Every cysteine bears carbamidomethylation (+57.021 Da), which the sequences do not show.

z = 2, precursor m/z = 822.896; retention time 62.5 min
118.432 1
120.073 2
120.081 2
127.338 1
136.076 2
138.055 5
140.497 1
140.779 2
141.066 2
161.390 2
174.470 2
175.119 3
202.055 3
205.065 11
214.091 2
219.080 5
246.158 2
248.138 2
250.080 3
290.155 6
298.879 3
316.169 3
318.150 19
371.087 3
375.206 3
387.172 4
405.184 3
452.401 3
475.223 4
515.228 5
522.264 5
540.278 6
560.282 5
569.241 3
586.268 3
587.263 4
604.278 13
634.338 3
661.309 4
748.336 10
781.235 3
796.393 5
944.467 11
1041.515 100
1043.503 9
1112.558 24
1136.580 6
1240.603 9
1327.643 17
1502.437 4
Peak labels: y1 +R 175.119 | y4 +NGE 475.223 | y5 +W 661.309 | y6 +S 748.336 | y8 +PV 944.467 | y9 +P 1041.515 | y10 +A 1112.558 | y11 +Q 1240.603 | y12 +S 1327.643 | b2 +M[+15.9949]G 205.065 | b3 +L 318.150 | b4 +S 405.184 | b6 +QA 604.278 | b2-CH4SO 141.066 | b4-H2O 387.172 | b5-H2O 515.228 | b6-CH4SO 540.278 | b6-H2O 586.268 | a3 290.155
Best match: M[+15.9949]GLSQAPPVSWNGER (near certain)
PTMs: oxidation on M1
Elemental formula: C70H109N21O23S
Cleavages seen: 10 of 14
Source protein: Ubiquitin carboxyl-terminal hydrolase 36 (USP36, Q9P275)
Residues: 1007-1021
Taxon: Homo sapiens
Precursor neutral mass: 1643.777 Da
Order taken from the database: M1-G2, P8-V9, N12-E14

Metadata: Biological source: Homo sapiens. Sample conditions: treatment: SP1 motif DNA; method: label-free; reduction/alkylation: TCEP and MMTS. Cleaved with trypsin. MS/MS fragmentation: HCD.